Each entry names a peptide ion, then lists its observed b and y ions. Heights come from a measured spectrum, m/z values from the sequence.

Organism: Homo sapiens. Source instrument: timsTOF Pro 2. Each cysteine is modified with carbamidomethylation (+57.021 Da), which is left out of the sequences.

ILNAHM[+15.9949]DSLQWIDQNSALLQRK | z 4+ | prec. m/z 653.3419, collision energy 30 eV
    406.192 34 (b7(2+))
    465.280 4 (y8(2+))
    544.357 24 (y4)
    549.314 34 (b5)
    570.279 45 (b10(2+))
    586.823 39 (y10(2+))
    643.365 100 (y11(2+))
    657.441 22 (y5)
    663.319 49 (b11(2+))
    696.350 62 (b6)
    728.478 60 (y6)
    736.404 50 (y12(2+))
    800.434 37 (y13(2+))
    815.510 42 (y7)
    898.409 29 (b8)
    929.553 24 (y8)
    1011.493 19 (b9)
    1139.551 21 (b10)

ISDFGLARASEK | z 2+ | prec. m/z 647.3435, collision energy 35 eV
    316.150 67 (b3)
    520.240 45 (b5)
    590.326 44 (y5)
    661.363 72 (y6)
    831.468 100 (y8)
    978.537 78 (y9)
    1093.564 46 (y10)
    1180.596 64 (y11)

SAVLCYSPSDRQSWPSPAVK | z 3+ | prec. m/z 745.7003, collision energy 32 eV
    258.145 54 (b3)
    371.229 56 (b4)
    531.260 59 (b5)
    598.356 60 (y6)
    635.831 64 (y11(2+))
    679.347 26 (y12(2+))
    727.873 77 (y13(2+))
    771.389 99 (y14(2+))
    781.355 49 (b7)
    852.921 50 (y15(2+))
    932.936 79 (y16(2+))
    989.478 69 (y17(2+))
    1039.012 100 (y18(2+))
    1637.738 39 (b14)

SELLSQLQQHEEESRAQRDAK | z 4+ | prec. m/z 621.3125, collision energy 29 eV
    217.082 31 (b2)
    330.166 100 (b3)
    443.250 64 (b4)
    466.257 62 (y8(2+))
    530.282 15 (b5)
    530.778 64 (y9(2+))
    658.341 40 (b6)
    659.821 87 (y11(2+))
    728.350 85 (y12(2+))
    771.425 29 (b7)
    792.380 79 (y13(2+))
    856.409 62 (y14(2+))
    1020.496 55 (y17(2+))
    1027.542 33 (b9)
    1075.533 6 (b18(2+))
    1077.038 63 (y18(2+))

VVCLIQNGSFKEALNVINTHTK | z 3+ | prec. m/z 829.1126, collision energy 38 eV
    359.175 100 (b3)
    472.259 41 (b4)
    555.817 51 (y10(2+))
    585.343 32 (b5)
    600.310 46 (y5)
    688.356 20 (b12(2+))
    713.394 64 (y6)
    713.401 51 (b6)
    723.874 52 (b13(2+))
    812.462 53 (y7)
    827.444 34 (b7)
    829.947 96 (y15(2+))
    926.505 55 (y8)
    1039.589 51 (y9)

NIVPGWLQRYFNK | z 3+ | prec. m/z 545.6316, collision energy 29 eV
    261.156 34 (y2)
    571.287 28 (y4)
    577.809 54 (y8(2+))
    606.320 45 (y9(2+))
    654.846 100 (y10(2+))
    704.380 68 (y11(2+))
    727.389 21 (y5)
    855.447 32 (y6)
    968.531 27 (y7)
    1211.632 23 (y9)
    1308.685 14 (y10)

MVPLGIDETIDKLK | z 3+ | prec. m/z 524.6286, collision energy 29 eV
    260.197 67 (y2)
    388.292 60 (y3)
    566.316 80 (y10(2+))
    616.403 69 (y5)
    622.858 54 (y11(2+))
    671.385 100 (y12(2+))
    713.387 57 (b13(2+))
    717.451 82 (y6)
    726.385 50 (b7)
    846.493 25 (y7)
    961.520 51 (y8)
    1074.604 65 (y9)
    1131.626 39 (y10)
    1244.710 15 (y11)